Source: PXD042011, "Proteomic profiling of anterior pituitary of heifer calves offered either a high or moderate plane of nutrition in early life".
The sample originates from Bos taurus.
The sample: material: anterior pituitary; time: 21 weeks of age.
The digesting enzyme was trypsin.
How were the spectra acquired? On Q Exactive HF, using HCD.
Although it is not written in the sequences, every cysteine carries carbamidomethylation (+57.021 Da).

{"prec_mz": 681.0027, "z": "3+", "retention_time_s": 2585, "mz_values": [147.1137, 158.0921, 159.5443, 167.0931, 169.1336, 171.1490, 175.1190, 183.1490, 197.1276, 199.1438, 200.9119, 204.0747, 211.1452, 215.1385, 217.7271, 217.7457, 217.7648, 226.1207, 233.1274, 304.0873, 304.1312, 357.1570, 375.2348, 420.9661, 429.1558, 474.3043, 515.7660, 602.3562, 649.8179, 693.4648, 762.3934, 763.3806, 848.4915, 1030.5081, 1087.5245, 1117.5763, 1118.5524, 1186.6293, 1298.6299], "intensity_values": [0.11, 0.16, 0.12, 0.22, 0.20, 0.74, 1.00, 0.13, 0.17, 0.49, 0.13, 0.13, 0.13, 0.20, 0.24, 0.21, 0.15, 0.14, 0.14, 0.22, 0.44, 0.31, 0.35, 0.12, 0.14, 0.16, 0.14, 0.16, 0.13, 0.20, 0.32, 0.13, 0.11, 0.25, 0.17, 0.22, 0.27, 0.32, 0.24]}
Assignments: 175.1190 is y1 | 375.2348 is y3 | 474.3043 is y4 | 602.3562 is y5 | 762.3934 is y6 | 1030.5081 is y9 | 1087.5245 is y10 | 1298.6299 is y12 | 649.8179 is y12++ | 199.1438 is b2 | 158.0921 is y1-NH3 | 171.1490 is a2 | 169.1336 is PV-CO internal | 197.1276 is PV internal | 357.1570 is PVC internal | 429.1558 is CPNG internal
Assignment: VVSTPVCPNGPGNCQVSLR
How sure: 0.99
Could also be: nothing close
Molecular formula: C84H141N27O28S2 | Theoretical neutral mass: 2039.9881 Da | Intensity explained: 54% | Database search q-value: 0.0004 | Residues whose order the peaks leave open: S3-C7, P8-N9, P11-N13, S17-L18